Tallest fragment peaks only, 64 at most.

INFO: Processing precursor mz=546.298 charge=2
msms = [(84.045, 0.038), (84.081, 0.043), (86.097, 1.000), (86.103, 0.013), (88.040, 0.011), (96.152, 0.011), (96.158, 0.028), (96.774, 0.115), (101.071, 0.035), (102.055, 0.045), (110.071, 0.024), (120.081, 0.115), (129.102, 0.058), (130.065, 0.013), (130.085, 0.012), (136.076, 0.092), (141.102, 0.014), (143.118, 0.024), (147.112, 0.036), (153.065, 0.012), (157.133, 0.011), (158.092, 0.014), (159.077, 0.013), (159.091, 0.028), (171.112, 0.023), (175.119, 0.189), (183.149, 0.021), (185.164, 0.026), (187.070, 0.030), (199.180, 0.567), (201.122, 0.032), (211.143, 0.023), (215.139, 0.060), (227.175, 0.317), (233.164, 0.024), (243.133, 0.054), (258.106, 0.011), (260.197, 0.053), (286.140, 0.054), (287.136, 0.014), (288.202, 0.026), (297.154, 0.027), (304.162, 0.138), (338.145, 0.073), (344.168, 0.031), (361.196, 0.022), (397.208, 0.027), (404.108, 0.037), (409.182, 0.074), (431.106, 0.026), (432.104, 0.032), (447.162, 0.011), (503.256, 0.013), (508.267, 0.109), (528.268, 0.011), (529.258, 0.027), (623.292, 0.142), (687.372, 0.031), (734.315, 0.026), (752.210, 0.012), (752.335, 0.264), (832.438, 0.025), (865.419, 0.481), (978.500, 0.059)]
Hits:
* LLIEDFWR, probability 0.99
Mods: none
Molecular formula: C53H78N12O13
Matched intensity: 71%
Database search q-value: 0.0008
Precursor neutral mass: 1090.581 Da
Residues whose order the peaks leave open: none
Assigned peaks:
immonium L/I: 86.10
a2: 199.18
y6: 865.42
b2: 227.18
y5: 752.34
y1: 175.12
y4: 623.29
immonium F: 120.08
y3: 508.27
int. IE-CO: 215.14
y7: 978.50
int. IE: 243.13
immonium E: 102.06
immonium E-H2O: 84.05
y2-NH3: 344.17
immonium W: 159.09
y2: 361.20
y1-NH3: 158.09
immonium D: 88.04

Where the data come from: Enzyme: trypsin. Fragmentation by HCD; spectra measured on Q Exactive.